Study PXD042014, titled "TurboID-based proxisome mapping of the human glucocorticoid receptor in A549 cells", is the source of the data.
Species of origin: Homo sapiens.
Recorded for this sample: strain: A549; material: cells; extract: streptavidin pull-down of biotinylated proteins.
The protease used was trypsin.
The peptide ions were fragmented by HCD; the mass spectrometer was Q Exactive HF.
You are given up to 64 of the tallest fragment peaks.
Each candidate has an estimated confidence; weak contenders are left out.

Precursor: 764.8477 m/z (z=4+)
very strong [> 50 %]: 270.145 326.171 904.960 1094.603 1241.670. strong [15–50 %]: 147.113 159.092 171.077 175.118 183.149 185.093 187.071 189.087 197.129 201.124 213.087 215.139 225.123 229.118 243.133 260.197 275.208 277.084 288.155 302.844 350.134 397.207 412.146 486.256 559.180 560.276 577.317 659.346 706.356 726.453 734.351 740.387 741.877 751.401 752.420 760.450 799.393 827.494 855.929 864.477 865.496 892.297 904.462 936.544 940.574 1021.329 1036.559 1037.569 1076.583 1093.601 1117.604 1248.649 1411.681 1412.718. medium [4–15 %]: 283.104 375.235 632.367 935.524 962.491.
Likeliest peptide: EGNEM[Oxidation]EGEELDPLDAYMEEVKEEVKK, high, 99%
Mods: oxidation on M5; Matched intensity: 34%; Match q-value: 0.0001; Measured neutral mass: 3055.362 Da
Annotated peaks: y1+ 147.113, y2+ 275.208, y5+ 632.367, y6+ 760.450, y9+ 1117.604, y10+ 1248.649, y11++ 706.356, y12++ 741.877, y13++ 799.393, y14++ 855.929, y15++ 904.462, b2+ 187.071, b8+ 892.297, b9+ 1021.329, b3-H2O+ 283.104, b4-H2O+ 412.146, b5-H2O+ 559.180, int(LDP) 326.171, int(DAY) 350.134, int(PLDA) 397.207, int(EEVK) 486.256, y15++ 13C 904.960